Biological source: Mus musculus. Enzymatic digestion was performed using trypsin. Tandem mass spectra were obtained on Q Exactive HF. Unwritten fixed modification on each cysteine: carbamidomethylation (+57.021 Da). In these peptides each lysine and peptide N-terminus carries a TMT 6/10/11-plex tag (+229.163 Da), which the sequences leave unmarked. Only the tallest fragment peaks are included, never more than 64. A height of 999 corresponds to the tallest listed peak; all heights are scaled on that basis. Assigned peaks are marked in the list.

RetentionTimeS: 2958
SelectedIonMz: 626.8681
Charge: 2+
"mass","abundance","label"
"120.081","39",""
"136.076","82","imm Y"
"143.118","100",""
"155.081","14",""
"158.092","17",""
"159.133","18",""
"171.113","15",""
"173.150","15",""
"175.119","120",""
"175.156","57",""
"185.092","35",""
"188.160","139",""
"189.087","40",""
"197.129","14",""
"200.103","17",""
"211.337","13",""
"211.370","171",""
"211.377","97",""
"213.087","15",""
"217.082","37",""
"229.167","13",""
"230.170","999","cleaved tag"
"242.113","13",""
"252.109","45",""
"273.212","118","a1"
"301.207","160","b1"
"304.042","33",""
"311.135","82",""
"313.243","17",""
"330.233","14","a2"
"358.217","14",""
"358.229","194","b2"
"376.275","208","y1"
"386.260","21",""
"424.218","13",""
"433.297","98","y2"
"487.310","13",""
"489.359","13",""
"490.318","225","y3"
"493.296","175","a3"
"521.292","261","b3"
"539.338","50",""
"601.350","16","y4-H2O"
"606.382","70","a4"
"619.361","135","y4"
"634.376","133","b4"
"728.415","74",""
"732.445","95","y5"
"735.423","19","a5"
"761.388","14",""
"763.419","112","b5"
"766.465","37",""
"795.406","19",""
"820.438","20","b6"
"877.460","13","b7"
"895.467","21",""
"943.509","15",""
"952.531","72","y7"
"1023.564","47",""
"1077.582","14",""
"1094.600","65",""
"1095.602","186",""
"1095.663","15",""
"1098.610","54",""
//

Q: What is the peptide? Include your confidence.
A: {"AGYLEGGK": "high"}

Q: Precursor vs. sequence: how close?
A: The computed m/z is 626.8687; the error is therefore -1.0 ppm.

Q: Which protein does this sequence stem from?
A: Serine protease 1 (PRSS1, P00760, Bos taurus), residues 186 to 193.

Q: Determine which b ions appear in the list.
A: b1, b2, b3, b4, b5, b6 and b7.